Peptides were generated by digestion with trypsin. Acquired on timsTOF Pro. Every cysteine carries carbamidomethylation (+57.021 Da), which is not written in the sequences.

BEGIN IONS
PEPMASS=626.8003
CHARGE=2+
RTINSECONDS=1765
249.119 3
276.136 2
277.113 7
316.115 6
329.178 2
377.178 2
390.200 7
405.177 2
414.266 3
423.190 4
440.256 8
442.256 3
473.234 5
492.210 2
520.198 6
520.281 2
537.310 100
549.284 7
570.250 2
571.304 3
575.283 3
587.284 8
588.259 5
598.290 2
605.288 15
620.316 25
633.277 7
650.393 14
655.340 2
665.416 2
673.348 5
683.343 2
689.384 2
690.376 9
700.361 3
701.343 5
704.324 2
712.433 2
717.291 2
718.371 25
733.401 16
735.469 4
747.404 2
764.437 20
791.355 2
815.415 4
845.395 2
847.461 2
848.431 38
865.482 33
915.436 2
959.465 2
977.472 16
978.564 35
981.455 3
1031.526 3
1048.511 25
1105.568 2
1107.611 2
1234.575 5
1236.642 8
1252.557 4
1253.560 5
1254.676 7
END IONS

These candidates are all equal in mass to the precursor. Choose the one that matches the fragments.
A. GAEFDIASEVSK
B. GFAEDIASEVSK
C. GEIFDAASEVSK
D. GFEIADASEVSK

GFAEDIASEVSK, choice B. For the b and y ions, the match counts are 10 for A, 13 for B, 6 for C and 7 for D.

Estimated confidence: confident
Peak identities:
  848.431 y8
  1048.511 y10
  620.316 y6
  733.401 y7
  977.472 y9
  605.288 a6
  633.277 b6
  549.284 y5
  520.198 b5
  405.177 b4
  959.465 y9-18
  276.136 b3
  704.324 b7
  598.290 y11^2+
  377.178 a4
  791.355 b8